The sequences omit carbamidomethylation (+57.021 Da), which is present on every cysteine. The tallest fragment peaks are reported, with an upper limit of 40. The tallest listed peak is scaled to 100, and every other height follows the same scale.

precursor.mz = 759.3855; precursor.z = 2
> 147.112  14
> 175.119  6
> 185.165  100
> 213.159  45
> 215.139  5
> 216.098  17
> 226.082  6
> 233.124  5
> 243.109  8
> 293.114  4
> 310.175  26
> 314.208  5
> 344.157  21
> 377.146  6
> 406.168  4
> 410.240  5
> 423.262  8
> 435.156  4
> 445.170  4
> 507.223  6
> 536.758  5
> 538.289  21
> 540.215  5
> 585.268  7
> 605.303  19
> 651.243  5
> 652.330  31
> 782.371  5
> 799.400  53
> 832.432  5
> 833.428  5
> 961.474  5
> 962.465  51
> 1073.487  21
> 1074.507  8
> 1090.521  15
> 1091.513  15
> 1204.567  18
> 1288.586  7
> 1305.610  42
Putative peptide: VITNQYFNDLYK 99%
Mods: none
Formula: C71H104N16O21
Monoisotopic mass: 1516.7562 Da
Mass error: +0.2 ppm
Backbone bonds with an ion: 10 of 11
Observed mass: 1516.756 Da
Residues whose order the peaks leave open: V1-I2
Assignments: 147.112 is y1, 310.175 is y2, 423.262 is y3, 538.289 is y4, 652.330 is y5, 799.400 is y6, 962.465 is y7, 1090.521 is y8, 1204.567 is y9, 1305.610 is y10, 213.159 is b2, 314.208 is b3, 782.371 is y6-NH3, 1073.487 is y8-NH3, 536.758 is y8-H2O++, 1288.586 is y10-NH3, 410.240 is b4-H2O, 185.165 is a2, 215.139 is internal IT, 216.098 is internal TN, 243.109 is internal NQ, 344.157 is internal TNQ, 377.146 is internal FND, 507.223 is internal TNQY

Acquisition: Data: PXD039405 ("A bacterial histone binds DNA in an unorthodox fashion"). Sample details: organism: Bdellovibrio bacteriovorus; material: cells; extract: whole cell extract; method: Q Exactive, HCD, 120 min gradient. The peptides result from digestion with trypsin. Fragmentation technique: HCD.